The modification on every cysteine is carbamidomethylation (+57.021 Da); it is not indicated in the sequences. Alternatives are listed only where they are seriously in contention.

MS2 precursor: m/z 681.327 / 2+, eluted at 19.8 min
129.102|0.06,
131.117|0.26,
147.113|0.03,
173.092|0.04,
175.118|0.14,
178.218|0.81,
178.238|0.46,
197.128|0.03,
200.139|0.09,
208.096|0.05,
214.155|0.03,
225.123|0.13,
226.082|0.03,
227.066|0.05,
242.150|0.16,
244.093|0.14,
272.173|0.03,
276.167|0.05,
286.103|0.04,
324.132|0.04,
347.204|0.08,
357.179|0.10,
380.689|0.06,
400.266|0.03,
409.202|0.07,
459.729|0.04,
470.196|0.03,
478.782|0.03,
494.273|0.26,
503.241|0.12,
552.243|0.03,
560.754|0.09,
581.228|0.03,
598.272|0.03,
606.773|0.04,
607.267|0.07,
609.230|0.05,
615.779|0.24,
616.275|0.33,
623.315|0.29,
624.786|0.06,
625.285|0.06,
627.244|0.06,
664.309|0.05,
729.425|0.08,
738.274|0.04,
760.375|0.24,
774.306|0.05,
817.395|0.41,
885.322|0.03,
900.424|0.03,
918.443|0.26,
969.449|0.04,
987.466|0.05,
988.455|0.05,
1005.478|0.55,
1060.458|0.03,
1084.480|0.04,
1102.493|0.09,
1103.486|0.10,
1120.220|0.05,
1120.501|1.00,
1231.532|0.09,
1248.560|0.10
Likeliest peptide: IQDSTGHEFATR
Conf.: firm
Modifications: none; Chemical formula: C57H88N18O21; Calculated mass: 1360.6371 Da; Matched intensity: 67%; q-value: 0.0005; Observed mass: 1360.639 Da
Labelled peaks:
internal-AT 173.092
y1 175.118
a2 214.155
b2-NH3 225.123
b2 242.150
internal-QD 244.093
y2 276.167
internal-GHE 324.132
y3 347.204
b3 357.179
y6++ 380.689
y7++ 409.202
y8++ 459.729
y4 494.273
y9++ 503.241
y10-NH3++ 552.243
y10++ 560.754
y11-H2O++ 615.779
y11-NH3++ 616.275
y5 623.315
y11++ 624.786
y11++ isotope 625.285
y6 760.375
y7 817.395
y8 918.443
y9-H2O 987.466
y9-NH3 988.455
y9 1005.478
y10-H2O 1102.493
y10-NH3 1103.486
y10 1120.501
y11-NH3 1231.532
y11 1248.560

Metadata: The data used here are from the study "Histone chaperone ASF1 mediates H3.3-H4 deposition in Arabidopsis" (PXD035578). organism=Arabidopsis thaliana. Sample details: strain: Col-0; method: IP-MS, 140 min gradient, Orbitrap. Digest: trypsin. Acquired with HCD fragmentation.